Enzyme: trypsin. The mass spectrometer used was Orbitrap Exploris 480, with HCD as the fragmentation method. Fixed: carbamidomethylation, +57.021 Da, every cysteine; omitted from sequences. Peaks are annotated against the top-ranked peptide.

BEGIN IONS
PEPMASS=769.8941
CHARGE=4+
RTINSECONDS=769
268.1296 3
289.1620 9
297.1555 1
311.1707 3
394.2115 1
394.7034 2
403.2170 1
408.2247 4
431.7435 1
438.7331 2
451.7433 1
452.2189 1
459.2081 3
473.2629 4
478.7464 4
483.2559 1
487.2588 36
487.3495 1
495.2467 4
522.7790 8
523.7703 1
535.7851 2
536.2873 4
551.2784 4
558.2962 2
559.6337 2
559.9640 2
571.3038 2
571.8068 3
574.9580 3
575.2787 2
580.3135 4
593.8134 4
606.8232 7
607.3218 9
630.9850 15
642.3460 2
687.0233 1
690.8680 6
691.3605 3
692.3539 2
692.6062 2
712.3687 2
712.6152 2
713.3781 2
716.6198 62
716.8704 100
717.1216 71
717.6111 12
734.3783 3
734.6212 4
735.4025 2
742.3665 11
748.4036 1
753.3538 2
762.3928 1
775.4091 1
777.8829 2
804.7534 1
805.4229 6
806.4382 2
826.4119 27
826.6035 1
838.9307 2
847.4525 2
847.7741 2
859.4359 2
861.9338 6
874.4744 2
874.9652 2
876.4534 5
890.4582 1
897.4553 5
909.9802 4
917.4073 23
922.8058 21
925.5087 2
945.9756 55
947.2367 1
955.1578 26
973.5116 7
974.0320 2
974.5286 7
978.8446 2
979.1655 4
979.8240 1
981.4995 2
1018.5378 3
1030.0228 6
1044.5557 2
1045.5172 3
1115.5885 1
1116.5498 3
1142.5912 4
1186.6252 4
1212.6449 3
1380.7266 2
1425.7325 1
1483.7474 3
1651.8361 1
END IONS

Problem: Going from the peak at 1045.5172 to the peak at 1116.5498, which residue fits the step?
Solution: The gap comes to 71.0326. The residue that fits is alanine (A), residue mass 71.0371.

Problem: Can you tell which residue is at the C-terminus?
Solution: R, arginine.

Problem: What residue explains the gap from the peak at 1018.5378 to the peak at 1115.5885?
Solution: Gap of 97.0507 observed, consistent with residue mass 97.0528 for proline (P).

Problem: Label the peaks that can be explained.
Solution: 289.1620 y2, 917.4073 y10, 459.2081 y10 2+, 1045.5172 y11, 1116.5498 y12, 1483.7474 y16, 742.3665 y16 2+, 495.2467 y16 3+, 777.8829 y17 2+, 1651.8361 y18, 826.4119 y18 2+, 551.2784 y18 3+, 861.9338 y19 2+, 574.9580 y19 3+, 897.4553 y20 2+, 945.9756 y21 2+, 630.9850 y21 3+, 981.4995 y22 2+, 1030.0228 y23 2+, 687.0233 y23 3+, 1142.5912 y25 2+, 804.7534 y26 3+, 847.4525 y27 3+, 922.8058 y29 3+, 955.1578 y30 3+, 716.6198 y30 4+, 978.8446 y31 3+, 734.3783 y31 4+, 311.1707 b4, 408.2247 b5, 1018.5378 b10, 1115.5885 b11, 558.2962 b11 2+, 1186.6252 b12, 593.8134 b12 2+, 642.3460 b13 2+, 1425.7325 b15, 713.3781 b15 2+, 909.9802 b19 2+, 775.4091 b8-H2O, 297.1555 int QPA, 394.2115 int PQPA, 452.2189 int PPEQ, 483.2559 int PEQK, 536.2873 int PAPQAA, 580.3135 int PPEQK, 716.8704 y30 4+ isotope, 717.1216 y30 4+ 2nd isotope

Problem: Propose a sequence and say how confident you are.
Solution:
1. AAAPPEQKPQPAPAAPAPQAAAKPASSGGGDNR, 99%